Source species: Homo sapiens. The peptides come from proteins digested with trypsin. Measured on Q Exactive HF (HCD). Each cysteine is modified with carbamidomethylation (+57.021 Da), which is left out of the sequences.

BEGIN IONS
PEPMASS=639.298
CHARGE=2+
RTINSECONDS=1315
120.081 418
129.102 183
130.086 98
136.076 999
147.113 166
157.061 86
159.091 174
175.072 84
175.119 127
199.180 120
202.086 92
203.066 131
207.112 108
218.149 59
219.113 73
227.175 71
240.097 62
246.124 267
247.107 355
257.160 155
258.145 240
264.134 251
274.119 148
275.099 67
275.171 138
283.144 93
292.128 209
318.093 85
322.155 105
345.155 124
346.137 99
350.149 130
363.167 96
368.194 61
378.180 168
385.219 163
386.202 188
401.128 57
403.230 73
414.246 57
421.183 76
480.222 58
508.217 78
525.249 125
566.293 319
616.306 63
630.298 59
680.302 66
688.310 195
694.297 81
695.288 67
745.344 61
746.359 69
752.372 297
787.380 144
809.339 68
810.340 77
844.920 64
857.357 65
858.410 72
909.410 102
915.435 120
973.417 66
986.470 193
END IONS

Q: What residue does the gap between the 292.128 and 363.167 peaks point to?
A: The difference is 71.039, which corresponds to alanine (A), residue mass 71.037.

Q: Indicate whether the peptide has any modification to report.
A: No reportable modification.

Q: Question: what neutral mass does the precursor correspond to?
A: Multiplying (m/z − 1.00728) by 2 gives a neutral mass of 1276.581 Da.

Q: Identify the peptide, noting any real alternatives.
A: QYAYWYQQK, probability 99%

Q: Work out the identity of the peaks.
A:
ion	m/z
y1-H2O	129.102
y1-NH3	130.086
immonium Y	136.076
y1	147.113
immonium W	159.091
y2-H2O	257.160
y2-NH3	258.145
a2	264.134
b2-H2O	274.119
b2-NH3	275.099
y2	275.171
b2	292.128
internal-YW-CO	322.155
b3-H2O	345.155
b3-NH3	346.137
internal-YW	350.149
b3	363.167
y3-H2O	385.219
y3-NH3	386.202
y3	403.230
internal-AYW	421.183
b4-H2O	508.217
y4	566.293
precursor-H2O++	630.298
b5-H2O	694.297
b5-NH3	695.288
y5	752.372
b6-H2O	857.357
y6	915.435
y7	986.470

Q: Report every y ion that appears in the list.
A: y1, y2, y3, y4, y5, y6 and y7.

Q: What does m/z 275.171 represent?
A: Peak m/z 275.171 -> y2: the last 2 residues (QK), charge 1+.

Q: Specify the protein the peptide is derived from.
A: Immunoglobulin lambda variable 3-25 (IGLV3-25, P01717), residues 49 to 57.